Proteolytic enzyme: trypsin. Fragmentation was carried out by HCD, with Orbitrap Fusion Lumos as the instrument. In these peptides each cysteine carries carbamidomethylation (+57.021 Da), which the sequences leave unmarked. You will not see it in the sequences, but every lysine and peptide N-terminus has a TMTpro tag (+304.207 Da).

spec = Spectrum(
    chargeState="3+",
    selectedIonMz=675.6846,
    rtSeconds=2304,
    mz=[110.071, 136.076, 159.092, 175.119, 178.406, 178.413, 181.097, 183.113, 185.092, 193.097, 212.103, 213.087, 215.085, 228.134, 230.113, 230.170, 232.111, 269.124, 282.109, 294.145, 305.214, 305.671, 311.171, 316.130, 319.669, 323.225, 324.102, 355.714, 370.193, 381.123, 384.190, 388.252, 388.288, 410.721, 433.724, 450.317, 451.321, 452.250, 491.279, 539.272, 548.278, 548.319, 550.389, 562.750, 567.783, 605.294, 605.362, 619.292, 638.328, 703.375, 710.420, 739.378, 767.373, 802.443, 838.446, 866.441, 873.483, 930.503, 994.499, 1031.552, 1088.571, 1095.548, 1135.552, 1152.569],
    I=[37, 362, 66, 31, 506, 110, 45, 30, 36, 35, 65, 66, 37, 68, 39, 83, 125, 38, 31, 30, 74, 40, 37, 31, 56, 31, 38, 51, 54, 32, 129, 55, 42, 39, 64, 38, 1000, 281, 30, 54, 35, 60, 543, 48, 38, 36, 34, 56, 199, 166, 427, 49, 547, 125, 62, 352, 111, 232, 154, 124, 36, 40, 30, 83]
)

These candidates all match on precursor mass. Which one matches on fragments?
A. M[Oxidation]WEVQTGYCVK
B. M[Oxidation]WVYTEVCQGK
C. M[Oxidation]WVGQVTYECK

Result: A, M[Oxidation]WEVQTGYCVK. Per candidate, the matched b and y ions number 14 for A, 3 for B and 3 for C.

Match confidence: 0.99
What each peak is:
| m/z | ion |
|---|---|
| 136.076 | imm. Y |
| 159.092 | imm. W |
| 212.103 | internal-QT-H2O |
| 228.134 | internal-VQ |
| 230.113 | internal-QT |
| 305.214 | intact tag |
| 316.130 | internal-WE |
| 324.102 | internal-YC |
| 355.714 | y3 2+ |
| 381.123 | internal-GYC |
| 451.321 | y1 |
| 452.250 | b1 |
| 550.389 | y2 |
| 638.328 | b2 |
| 703.375 | b3-CH4SO |
| 710.420 | y3 |
| 739.378 | a3 |
| 767.373 | b3 |
| 802.443 | b4-CH4SO |
| 838.446 | a4 |
| 866.441 | b4 |
| 873.483 | y4 |
| 930.503 | y5 |
| 994.499 | b5 |
| 1031.552 | y6 |
| 1088.571 | b7-CH4SO |
| 1095.548 | b6 |
| 1135.552 | b7-NH3 |
| 1152.569 | b7 |